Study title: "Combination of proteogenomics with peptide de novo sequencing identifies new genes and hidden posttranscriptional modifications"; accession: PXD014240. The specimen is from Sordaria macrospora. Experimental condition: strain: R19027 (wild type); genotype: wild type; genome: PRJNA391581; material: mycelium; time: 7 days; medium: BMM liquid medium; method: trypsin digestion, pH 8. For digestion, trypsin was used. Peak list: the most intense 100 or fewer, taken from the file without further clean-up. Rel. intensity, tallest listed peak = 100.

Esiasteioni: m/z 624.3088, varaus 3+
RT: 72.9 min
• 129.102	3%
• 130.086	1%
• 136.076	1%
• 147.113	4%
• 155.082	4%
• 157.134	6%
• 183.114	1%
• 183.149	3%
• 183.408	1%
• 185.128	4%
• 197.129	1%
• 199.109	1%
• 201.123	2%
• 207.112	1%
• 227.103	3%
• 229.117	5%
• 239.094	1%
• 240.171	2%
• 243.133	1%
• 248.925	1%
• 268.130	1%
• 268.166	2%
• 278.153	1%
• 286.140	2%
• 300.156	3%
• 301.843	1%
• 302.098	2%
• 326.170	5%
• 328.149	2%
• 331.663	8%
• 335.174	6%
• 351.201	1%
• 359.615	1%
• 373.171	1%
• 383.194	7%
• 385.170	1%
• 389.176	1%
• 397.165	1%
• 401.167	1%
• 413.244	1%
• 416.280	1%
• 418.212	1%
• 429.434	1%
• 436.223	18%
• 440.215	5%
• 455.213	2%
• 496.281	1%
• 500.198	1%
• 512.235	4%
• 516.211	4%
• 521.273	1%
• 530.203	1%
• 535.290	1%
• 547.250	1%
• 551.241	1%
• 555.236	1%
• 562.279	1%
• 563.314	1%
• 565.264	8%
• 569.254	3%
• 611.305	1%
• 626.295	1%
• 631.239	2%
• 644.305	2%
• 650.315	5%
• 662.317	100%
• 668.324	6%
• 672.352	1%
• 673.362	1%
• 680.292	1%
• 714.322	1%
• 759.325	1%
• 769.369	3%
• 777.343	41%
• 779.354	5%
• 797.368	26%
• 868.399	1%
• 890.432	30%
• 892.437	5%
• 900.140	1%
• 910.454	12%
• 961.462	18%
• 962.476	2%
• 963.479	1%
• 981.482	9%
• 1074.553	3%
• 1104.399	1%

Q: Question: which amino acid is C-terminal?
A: K = lysine.

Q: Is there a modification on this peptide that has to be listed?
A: No, nothing to report.

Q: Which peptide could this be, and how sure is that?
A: GPIDEGVELAIDPETGMK (0.99)

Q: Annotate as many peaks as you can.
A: y(1) = 147.113, y(2) = 278.153, y(3) = 335.174, y(4) = 436.223, y(5) = 565.264, y(6) = 662.317, y(6)^2 = 331.663, y(7) = 777.343, y(7)^2 = 389.176, y(8) = 890.432, y(9) = 961.462, y(10) = 1074.553, b(2) = 155.082, b(3) = 268.166, b(4) = 383.194, b(5) = 512.235, b(6) = 569.254, b(7) = 668.324, b(8) = 797.368, b(9) = 910.454, b(10) = 981.482, y(1)-H2O = 129.102, y(1)-NH3 = 130.086, y(4)-H2O = 418.212, y(5)-H2O = 547.250, y(6)-H2O = 644.305, b(6)-H2O = 551.241, b(7)-H2O = 650.315, b(8)-H2O = 779.354, b(9)-H2O = 892.437, a(3) = 240.171, a(8) = 769.369, int(LA-CO) = 157.134, int(LA) = 185.128, int(PE-CO) = 199.109, int(ID-CO) = 201.123, int(PE) = 227.103, int(ID) = 229.117, int(EL) = 243.133, int(EGV-H2O) = 268.130, int(EGV) = 286.140, int(AID) = 300.156, int(DEG) = 302.098, int(PID) = 326.170, int(PET) = 328.149, int(PETG) = 385.170, int(DEGV) = 401.167, int(PIDE) = 455.213, int(PETGM) = 516.211, int(PIDEGV) = 611.305

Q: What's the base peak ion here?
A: It is y(6) at m/z 662.317: the last 6 residues (PETGMK), charge 1+.

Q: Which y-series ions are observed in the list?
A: y1, y2, y3, y4, y5, y6, y7, y8, y9 and y10.

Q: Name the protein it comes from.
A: Uncharacterized protein (SMACR_02856, A0A8S8ZPR3), residues 155 to 172.

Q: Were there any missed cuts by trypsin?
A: No.